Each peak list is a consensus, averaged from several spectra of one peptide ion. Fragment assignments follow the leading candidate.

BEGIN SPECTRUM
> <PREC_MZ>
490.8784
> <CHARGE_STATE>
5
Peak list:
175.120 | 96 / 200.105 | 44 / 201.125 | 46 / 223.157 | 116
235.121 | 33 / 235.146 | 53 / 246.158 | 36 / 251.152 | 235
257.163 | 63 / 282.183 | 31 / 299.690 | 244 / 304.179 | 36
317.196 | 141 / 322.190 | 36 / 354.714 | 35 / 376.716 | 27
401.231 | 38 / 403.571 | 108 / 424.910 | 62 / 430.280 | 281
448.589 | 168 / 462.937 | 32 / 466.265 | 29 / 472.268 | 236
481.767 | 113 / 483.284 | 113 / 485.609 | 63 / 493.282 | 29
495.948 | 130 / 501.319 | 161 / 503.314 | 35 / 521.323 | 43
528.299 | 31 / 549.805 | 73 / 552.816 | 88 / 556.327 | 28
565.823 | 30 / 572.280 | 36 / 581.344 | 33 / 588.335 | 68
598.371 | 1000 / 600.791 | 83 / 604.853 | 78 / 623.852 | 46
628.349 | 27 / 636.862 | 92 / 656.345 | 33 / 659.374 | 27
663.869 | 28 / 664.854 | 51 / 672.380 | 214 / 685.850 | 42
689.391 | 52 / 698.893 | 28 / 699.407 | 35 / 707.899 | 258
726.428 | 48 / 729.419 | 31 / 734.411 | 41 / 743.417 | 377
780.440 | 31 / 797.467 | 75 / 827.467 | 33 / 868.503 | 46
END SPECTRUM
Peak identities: 175.120 -> y1, 246.158 -> y2, 317.196 -> y3, 430.280 -> y4, 501.319 -> y5, 598.371 -> y6, 299.690 -> y6^2, 726.428 -> y7, 797.467 -> y8, 868.503 -> y9, 483.284 -> y10^2, 251.152 -> b2, 322.190 -> b3, 521.323 -> b5, 552.816 -> b11^2, 401.231 -> b12^3, 636.862 -> b13^2, 424.910 -> b13^3, 672.380 -> b14^2, 448.589 -> b14^3, 707.899 -> b15^2, 472.268 -> b15^3, 743.417 -> b16^2, 495.948 -> b16^3, 528.299 -> b17^3, 827.467 -> b18^2, 581.344 -> y6-NH3, 780.440 -> y8-NH3, 304.179 -> b3-H2O, 503.314 -> b5-H2O, 628.349 -> b13-NH3^2, 663.869 -> b14-NH3^2, 698.893 -> b15-H2O^2, 734.411 -> b16-H2O^2, 223.157 -> a2, 200.105 -> internal AQ, 282.183 -> internal PAL
Interpretation: HLAKAPAKESAPAAAAPAAQPALAAR
Estimated confidence: secure, 99%
Monoisotopic mass: 2449.3554 Da

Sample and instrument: Species sampled: Escherichia coli. Precursor fragmentation: HCD.